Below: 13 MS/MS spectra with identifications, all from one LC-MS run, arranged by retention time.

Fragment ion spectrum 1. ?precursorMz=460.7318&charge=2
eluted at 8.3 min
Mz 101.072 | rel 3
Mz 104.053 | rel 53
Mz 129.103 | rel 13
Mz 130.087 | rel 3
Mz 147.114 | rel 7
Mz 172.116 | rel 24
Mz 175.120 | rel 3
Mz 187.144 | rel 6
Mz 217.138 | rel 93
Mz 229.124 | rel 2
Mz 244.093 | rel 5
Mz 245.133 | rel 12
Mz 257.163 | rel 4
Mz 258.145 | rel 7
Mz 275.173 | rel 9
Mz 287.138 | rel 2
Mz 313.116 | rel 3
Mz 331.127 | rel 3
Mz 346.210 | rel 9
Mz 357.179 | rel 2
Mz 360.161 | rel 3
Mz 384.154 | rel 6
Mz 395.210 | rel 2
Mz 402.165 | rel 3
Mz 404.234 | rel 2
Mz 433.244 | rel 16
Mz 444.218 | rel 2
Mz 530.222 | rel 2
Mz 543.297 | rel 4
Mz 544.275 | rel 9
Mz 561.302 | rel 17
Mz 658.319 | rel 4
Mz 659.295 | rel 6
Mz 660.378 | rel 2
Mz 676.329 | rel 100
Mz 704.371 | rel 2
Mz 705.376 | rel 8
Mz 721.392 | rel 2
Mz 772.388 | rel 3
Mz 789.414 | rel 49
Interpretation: MLDQSAQK - near certain
Fragment assignments: 101.072 (imm Q), 104.053 (imm M), 129.103 (y1-H2O), 130.087 (y1-NH3), 147.114 (y1), 217.138 (a2), 244.093 (int. DQ), 245.133 (b2), 257.163 (y2-H2O), 258.145 (y2-NH3), 275.173 (y2), 287.138 (int. QSA), 313.116 (int. DQS-H2O), 331.127 (int. DQS), 346.210 (y3), 357.179 (int. LDQ), 360.161 (b3), 395.210 (y7^2), 402.165 (int. DQSA), 433.244 (y4), 543.297 (y5-H2O), 544.275 (y5-NH3), 561.302 (y5), 658.319 (y6-H2O), 676.329 (y6), 772.388 (y7-NH3), 789.414 (y7)

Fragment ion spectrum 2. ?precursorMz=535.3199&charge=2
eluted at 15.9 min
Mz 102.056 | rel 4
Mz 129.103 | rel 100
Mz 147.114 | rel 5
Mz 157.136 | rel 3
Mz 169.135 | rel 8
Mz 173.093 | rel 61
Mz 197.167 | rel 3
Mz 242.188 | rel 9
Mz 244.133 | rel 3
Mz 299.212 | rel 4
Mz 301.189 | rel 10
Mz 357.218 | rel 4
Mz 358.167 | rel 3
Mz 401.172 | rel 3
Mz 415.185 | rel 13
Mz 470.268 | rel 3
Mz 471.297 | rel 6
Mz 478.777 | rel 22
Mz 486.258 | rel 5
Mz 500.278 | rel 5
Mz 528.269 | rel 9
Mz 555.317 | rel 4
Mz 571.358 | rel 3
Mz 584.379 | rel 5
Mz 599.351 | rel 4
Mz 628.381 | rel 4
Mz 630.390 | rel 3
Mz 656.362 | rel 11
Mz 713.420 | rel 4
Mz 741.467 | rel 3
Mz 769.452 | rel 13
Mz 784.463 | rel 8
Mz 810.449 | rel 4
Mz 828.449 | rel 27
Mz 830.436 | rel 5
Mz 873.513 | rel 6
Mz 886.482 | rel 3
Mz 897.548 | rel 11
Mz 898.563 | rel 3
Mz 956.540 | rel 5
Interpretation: IKDELPNIK - near certain
Fragment assignments: 102.056 (imm E), 129.103 (y1-H2O), 147.114 (y1), 242.188 (b2), 357.218 (b3), 470.268 (y8-NH3^2), 471.297 (y4), 478.777 (y8^2), 486.258 (b4), 584.379 (y5), 599.351 (b5), 713.420 (y6), 810.449 (b7), 828.449 (y7), 956.540 (y8)

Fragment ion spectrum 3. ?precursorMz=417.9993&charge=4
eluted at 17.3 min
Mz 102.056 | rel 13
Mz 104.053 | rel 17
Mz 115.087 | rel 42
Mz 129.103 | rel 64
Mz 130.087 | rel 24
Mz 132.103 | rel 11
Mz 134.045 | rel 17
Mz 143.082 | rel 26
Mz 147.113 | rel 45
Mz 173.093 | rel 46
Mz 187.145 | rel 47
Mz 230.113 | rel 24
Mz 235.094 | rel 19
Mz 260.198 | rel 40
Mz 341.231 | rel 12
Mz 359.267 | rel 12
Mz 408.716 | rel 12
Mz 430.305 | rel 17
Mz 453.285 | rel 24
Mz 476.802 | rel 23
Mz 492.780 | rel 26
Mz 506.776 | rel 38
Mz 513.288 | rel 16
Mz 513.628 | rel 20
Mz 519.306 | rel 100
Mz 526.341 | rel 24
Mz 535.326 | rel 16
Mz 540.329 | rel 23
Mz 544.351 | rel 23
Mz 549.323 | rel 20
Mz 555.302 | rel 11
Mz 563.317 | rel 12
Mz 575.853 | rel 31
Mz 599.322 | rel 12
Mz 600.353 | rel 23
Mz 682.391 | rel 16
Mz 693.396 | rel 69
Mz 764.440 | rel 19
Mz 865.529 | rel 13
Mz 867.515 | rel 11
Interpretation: LARPTSKEEINAVLK - near certain
Fragment assignments: 102.056 (imm E), 129.103 (y1-H2O), 130.087 (y1-NH3), 147.113 (y1), 260.198 (y2), 341.231 (b3), 359.267 (y3), 430.305 (y4), 506.776 (b9^2), 544.351 (y5), 563.317 (b10^2)

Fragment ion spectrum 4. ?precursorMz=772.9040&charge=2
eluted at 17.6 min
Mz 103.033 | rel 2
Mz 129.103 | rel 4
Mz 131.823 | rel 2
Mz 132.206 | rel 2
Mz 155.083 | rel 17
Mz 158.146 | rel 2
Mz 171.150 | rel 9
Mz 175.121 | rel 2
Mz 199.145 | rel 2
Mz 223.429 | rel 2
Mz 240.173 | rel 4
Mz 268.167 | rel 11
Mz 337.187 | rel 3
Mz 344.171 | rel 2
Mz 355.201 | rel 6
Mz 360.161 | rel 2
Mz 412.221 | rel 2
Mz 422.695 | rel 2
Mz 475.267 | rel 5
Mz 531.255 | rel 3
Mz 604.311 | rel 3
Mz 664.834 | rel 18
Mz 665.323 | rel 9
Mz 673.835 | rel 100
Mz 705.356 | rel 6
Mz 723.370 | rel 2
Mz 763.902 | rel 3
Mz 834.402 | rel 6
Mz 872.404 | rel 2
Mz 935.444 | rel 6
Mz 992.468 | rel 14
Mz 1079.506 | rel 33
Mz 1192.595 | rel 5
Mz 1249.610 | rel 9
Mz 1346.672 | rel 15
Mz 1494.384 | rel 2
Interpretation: VVPGISGTETEAQTR - near certain
Fragment assignments: 155.083 (int. PG), 171.150 (a2), 175.121 (y1), 199.145 (b2), 268.167 (int. PGI), 355.201 (int. PGIS), 412.221 (int. PGISG), 475.267 (y4), 531.255 (y10-H2O^2), 604.311 (y5), 664.834 (y13-H2O^2), 665.323 (y13-NH3^2), 673.835 (y13^2), 705.356 (y6), 723.370 (y14^2), 763.902 (parent-H2O^2), 834.402 (y7), 935.444 (y8), 992.468 (y9), 1079.506 (y10), 1192.595 (y11), 1249.610 (y12), 1346.672 (y13)

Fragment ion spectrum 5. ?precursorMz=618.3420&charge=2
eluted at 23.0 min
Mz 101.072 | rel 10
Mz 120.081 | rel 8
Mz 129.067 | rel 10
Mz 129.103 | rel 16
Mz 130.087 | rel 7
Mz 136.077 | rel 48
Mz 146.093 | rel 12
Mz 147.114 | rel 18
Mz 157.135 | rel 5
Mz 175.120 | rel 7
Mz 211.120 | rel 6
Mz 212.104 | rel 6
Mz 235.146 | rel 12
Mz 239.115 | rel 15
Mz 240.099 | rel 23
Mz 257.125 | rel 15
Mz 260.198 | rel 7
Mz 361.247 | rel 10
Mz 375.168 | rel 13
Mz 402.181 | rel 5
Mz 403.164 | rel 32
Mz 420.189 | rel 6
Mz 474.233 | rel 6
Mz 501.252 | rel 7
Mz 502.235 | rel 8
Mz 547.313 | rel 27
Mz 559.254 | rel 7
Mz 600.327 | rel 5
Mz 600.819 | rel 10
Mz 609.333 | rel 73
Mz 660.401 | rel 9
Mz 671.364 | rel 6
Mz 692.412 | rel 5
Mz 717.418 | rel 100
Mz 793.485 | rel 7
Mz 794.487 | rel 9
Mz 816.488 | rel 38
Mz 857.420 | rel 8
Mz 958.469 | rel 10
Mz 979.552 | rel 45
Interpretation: QQYVGLGETIK - near certain
Fragment assignments: 101.072 (a1), 129.103 (y1-H2O), 130.087 (y1-NH3), 136.077 (imm Y), 147.114 (y1), 239.115 (b2-H2O), 240.099 (b2-NH3), 257.125 (b2), 260.198 (y2), 361.247 (y3), 402.181 (b3-H2O), 403.164 (b3-NH3), 420.189 (b3), 501.252 (b4-H2O), 502.235 (b4-NH3), 547.313 (y5), 559.254 (b5-NH3), 609.333 (parent-H2O^2), 660.401 (y6), 717.418 (y7), 816.488 (y8), 857.420 (b8-H2O), 958.469 (b9-H2O), 979.552 (y9)

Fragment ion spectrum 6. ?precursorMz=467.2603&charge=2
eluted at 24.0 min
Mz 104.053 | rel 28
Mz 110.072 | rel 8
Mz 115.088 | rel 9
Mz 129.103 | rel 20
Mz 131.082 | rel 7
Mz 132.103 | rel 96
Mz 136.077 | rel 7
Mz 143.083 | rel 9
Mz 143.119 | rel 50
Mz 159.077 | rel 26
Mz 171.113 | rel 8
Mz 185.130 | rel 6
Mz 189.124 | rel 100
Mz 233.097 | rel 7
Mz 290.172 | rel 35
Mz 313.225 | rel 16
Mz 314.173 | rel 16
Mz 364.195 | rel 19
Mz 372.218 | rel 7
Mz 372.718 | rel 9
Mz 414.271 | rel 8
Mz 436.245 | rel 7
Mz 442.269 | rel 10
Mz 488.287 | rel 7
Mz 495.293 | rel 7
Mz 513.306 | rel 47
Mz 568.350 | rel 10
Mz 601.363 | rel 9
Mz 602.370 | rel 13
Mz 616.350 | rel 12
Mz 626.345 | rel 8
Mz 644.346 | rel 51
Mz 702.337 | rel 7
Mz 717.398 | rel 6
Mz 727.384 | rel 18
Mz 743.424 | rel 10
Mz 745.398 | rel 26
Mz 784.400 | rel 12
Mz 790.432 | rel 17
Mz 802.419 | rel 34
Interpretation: KAIEAMTGL - near certain
Fragment assignments: 104.053 (imm M), 131.082 (int. TG-CO), 132.103 (y1), 159.077 (int. TG), 171.113 (y2-H2O), 185.130 (int. AI), 189.124 (y2), 233.097 (int. MT), 290.172 (y3), 313.225 (b3), 314.173 (int. AIE), 364.195 (b7-H2O^2), 414.271 (a4), 442.269 (b4), 495.293 (b5-H2O), 513.306 (b5), 616.350 (a6), 644.346 (b6), 717.398 (a7), 727.384 (b7-H2O), 745.398 (b7), 784.400 (b8-H2O), 802.419 (b8)

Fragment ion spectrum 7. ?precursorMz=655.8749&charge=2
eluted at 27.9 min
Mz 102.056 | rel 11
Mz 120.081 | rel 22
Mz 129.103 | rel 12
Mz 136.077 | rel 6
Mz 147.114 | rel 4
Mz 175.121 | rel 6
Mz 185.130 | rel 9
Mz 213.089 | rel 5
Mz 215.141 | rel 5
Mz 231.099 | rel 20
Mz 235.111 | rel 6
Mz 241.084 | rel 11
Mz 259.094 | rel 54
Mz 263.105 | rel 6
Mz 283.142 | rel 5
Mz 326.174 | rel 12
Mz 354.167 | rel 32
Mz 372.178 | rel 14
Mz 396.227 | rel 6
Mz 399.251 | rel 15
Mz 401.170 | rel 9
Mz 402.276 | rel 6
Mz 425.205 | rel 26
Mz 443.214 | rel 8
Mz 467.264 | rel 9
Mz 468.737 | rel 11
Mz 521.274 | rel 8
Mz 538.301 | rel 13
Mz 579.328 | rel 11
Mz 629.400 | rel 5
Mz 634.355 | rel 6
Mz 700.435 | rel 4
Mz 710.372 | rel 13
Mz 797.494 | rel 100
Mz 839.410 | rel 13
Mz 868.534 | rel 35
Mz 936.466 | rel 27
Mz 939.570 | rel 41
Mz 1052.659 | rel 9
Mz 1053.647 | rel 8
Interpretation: EEIAAPANLAALK - near certain
Fragment assignments: 102.056 (a1), 129.103 (y1-H2O), 147.114 (y1), 185.130 (int. IA), 231.099 (a2), 241.084 (b2-H2O), 259.094 (b2), 283.142 (int. PAN), 354.167 (b3-H2O), 372.178 (b3), 396.227 (int. PANL), 399.251 (y8^2), 402.276 (y4), 425.205 (b4-H2O), 443.214 (b4), 467.264 (int. PANLA), 538.301 (int. PANLAA), 629.400 (y6), 700.435 (y7), 797.494 (y8), 868.534 (y9), 939.570 (y10), 1052.659 (y11)

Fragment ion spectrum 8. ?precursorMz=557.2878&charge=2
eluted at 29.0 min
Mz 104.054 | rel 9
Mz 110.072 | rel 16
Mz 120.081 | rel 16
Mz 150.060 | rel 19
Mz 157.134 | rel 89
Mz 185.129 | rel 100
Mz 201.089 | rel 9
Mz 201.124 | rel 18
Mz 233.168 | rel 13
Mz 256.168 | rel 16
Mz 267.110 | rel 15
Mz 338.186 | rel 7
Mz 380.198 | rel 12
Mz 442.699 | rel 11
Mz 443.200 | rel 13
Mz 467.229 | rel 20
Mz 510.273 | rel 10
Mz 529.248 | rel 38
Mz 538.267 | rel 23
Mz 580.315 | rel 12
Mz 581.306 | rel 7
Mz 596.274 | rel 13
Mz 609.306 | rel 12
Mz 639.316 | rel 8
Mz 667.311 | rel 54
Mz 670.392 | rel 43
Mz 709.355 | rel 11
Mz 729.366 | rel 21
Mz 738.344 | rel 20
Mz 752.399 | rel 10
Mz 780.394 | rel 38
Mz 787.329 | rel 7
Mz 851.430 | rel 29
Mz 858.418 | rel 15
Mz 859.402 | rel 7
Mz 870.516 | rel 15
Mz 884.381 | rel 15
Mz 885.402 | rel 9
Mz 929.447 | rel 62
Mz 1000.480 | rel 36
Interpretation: LAAESLHELM - near certain
Fragment assignments: 104.054 (imm M), 110.072 (imm H), 150.060 (y1), 157.134 (a2), 185.129 (b2), 201.089 (int. AE), 201.124 (int. SL), 256.168 (b3), 267.110 (int. HE), 338.186 (int. SLH), 380.198 (int. LHE), 467.229 (int. ESLH), 529.248 (y4), 729.366 (y6), 851.430 (b8), 858.418 (y7), 929.447 (y8), 1000.480 (y9)

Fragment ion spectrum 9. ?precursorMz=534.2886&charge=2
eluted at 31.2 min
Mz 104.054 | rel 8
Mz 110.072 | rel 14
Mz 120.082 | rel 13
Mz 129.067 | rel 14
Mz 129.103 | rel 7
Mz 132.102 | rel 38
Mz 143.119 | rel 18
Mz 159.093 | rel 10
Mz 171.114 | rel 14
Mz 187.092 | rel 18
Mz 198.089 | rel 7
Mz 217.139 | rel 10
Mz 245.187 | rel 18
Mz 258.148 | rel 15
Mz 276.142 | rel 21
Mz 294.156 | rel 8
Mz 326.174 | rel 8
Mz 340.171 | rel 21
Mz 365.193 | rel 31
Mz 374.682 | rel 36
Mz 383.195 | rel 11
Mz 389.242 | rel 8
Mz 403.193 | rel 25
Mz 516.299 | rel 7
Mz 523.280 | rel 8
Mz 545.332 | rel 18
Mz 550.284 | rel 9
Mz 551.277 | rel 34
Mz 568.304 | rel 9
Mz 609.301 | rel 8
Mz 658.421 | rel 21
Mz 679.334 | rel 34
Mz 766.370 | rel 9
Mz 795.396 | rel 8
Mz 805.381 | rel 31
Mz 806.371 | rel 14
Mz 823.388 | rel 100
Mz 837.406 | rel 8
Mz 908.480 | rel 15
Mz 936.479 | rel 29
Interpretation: HGVAWQSGLL - near certain
Fragment assignments: 110.072 (imm H), 132.102 (y1), 143.119 (int. VA-CO), 159.093 (imm W), 171.114 (int. VA), 245.187 (y2), 258.148 (int. SGL), 276.142 (b5^2), 294.156 (b3), 340.171 (b6^2), 365.193 (b4), 374.682 (b7-H2O^2), 389.242 (y4), 403.193 (b8-H2O^2), 523.280 (a5), 551.277 (b5), 679.334 (b6), 766.370 (b7), 795.396 (a8), 805.381 (b8-H2O), 806.371 (b8-NH3), 823.388 (b8), 908.480 (a9), 936.479 (b9)

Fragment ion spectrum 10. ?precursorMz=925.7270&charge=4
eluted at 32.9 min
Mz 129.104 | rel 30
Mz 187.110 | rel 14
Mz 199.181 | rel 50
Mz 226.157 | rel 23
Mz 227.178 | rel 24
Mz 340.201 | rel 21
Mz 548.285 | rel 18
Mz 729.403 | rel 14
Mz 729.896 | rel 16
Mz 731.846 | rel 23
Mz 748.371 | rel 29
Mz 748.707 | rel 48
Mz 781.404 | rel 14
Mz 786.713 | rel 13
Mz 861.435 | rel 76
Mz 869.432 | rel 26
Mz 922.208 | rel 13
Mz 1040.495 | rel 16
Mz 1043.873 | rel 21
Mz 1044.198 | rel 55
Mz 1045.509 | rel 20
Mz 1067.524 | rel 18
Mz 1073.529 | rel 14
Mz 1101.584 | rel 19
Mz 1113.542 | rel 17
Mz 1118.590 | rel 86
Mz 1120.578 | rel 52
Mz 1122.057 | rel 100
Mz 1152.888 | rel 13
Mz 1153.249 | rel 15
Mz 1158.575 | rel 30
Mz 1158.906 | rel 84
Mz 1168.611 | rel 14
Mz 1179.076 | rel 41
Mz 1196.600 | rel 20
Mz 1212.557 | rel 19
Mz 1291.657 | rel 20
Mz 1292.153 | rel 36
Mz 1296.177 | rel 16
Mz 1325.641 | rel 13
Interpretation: LLDGTAPHVVDPKNPGAVDEIVHLGDHWNEEGLR - very likely
Fragment assignments: 199.181 (a2), 226.157 (int. PK), 227.178 (b2), 340.201 (int. PKN), 548.285 (int. PHVVD), 729.403 (b14^2), 731.846 (y12^2), 748.371 (y20^3), 748.707 (y20^3 13C), 861.435 (y23^3), 1040.495 (y8), 1043.873 (y28^3), 1067.524 (y29^3), 1073.529 (y19^2), 1113.542 (y20-NH3^2), 1118.590 (b11), 1122.057 (y20^2), 1158.575 (y32^3), 1158.906 (y32^3 13C), 1179.076 (y21^2), 1212.557 (y10), 1291.657 (y23^2), 1292.153 (y23^2 13C), 1325.641 (y11)

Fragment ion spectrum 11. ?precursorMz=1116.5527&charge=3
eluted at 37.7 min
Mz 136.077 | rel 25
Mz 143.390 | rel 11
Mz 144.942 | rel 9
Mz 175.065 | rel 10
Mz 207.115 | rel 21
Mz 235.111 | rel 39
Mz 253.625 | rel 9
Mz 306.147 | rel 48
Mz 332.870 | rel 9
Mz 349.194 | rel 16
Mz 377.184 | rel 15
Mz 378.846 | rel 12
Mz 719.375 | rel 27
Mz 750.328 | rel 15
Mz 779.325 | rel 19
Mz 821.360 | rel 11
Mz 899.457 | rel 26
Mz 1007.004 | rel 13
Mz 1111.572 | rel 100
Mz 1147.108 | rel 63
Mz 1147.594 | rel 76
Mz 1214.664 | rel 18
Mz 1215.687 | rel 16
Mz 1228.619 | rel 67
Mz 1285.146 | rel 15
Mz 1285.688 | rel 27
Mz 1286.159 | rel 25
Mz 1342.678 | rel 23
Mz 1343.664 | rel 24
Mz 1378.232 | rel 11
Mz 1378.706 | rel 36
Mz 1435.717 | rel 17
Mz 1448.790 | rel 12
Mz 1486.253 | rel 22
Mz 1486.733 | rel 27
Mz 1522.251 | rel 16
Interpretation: YAAATDADLYAPIVDYGEAYPNRKPGNLGYV - very likely
Fragment assignments: 136.077 (imm Y), 207.115 (a2), 235.111 (b2), 306.147 (b3), 377.184 (b4), 719.375 (y7), 779.325 (b8), 899.457 (y16^2), 1111.572 (y20^2), 1147.108 (y21^2), 1214.664 (y11), 1228.619 (y22^2), 1285.146 (y23^2), 1342.678 (y24^2), 1435.717 (b14), 1448.790 (y13), 1486.253 (y27^2)

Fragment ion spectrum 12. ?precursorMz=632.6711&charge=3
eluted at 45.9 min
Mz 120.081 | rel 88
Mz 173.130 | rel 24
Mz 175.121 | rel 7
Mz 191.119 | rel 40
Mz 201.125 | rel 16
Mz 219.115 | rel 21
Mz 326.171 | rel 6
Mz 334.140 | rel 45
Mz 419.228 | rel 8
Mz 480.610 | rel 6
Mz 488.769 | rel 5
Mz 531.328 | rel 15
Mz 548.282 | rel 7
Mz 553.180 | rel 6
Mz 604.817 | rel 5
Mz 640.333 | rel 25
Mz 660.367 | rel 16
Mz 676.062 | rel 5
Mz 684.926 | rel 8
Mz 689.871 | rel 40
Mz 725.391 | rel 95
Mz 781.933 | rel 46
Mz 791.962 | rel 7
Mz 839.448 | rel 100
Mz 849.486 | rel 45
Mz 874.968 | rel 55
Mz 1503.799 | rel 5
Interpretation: FADIAVALGENIEGLSVR + a sodium ion in place of a proton (+21.982 Da) (site open) - very likely
Fragment assignments: 120.081 (imm F), 173.130 (int. LS-CO), 175.121 (y1), 191.119 (a2), 201.125 (int. LS), 219.115 (b2), 334.140 (b3), 531.328 (y5), 548.282 (y10^2), 604.817 (y11^2), 640.333 (y12^2), 660.367 (y6), 689.871 (y13^2), 725.391 (y14^2), 781.933 (y15^2), 839.448 (y16^2), 874.968 (y17^2)

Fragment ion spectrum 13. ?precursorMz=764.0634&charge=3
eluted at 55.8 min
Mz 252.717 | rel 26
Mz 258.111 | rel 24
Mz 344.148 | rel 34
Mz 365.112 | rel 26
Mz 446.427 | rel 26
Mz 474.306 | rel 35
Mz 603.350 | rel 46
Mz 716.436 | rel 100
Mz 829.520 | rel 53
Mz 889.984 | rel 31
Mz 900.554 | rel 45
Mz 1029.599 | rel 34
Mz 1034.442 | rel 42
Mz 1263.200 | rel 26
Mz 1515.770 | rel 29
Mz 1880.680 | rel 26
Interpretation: VDEYQDINGVQEAILELVSR - very likely
Fragment assignments: 258.111 (int. QE), 344.148 (b3), 474.306 (y4), 603.350 (y5), 716.436 (y6), 829.520 (y7), 900.554 (y8), 1029.599 (y9), 1034.442 (b9)

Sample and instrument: Organism of origin: Desulfofundulus sp. TPOSR. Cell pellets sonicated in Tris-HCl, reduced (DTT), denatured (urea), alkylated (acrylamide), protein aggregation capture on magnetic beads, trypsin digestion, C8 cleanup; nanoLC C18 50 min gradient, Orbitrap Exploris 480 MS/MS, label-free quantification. Sample details: strain: TPOSR (DSM 110707); genome: GCF_011393055.1; material: cells; treatment: methanol (20 mM) as electron donor; time: mid-exponential phase. The protease here was trypsin. Acquisition: HCD on Orbitrap Exploris 480.